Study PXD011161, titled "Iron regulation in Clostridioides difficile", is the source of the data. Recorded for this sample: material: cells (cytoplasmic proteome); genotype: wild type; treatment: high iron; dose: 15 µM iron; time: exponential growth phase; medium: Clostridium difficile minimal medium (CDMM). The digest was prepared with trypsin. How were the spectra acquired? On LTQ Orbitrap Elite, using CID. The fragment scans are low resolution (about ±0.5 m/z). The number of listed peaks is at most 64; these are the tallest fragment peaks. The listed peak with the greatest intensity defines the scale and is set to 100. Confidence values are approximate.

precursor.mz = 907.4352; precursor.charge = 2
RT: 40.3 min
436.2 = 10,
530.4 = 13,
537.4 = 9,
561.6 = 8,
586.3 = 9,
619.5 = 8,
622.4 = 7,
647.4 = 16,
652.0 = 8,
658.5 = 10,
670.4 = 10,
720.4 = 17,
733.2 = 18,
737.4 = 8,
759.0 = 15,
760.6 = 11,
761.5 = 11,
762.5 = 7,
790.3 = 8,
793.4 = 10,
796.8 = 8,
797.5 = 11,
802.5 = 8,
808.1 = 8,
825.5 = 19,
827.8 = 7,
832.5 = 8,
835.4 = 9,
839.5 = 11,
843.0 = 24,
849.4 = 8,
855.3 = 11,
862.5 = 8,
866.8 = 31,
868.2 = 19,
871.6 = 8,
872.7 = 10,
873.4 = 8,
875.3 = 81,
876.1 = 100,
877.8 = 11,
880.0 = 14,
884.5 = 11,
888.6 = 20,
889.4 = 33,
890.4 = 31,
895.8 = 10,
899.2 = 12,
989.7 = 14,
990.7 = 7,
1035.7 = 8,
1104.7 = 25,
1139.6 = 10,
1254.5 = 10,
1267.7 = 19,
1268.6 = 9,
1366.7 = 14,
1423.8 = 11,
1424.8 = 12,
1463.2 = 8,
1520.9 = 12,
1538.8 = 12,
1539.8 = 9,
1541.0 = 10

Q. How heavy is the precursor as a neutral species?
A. 1812.856 Da = 2 × (m/z − 1.00728).

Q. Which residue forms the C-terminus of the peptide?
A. It is lysine (K).

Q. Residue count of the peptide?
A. A total of 16 residues.

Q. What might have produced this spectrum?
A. {"KM(ox)DGVYDQSVNIATEK": "secure, 99%"}

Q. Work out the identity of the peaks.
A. b5-NH3 at 530.4, y6-NH3 at 658.5, a7 at 797.5, b7 at 825.5, y9 at 989.7, y9 M+1 at 990.7, y10 at 1104.7, b10 at 1139.6, y11 at 1267.7, y11 M+1 at 1268.6, b12 or y12 at 1366.7, y13 at 1423.8, y13 M+1 at 1424.8, b14-H2O or y14-H2O at 1520.9, y14 or b14 at 1538.8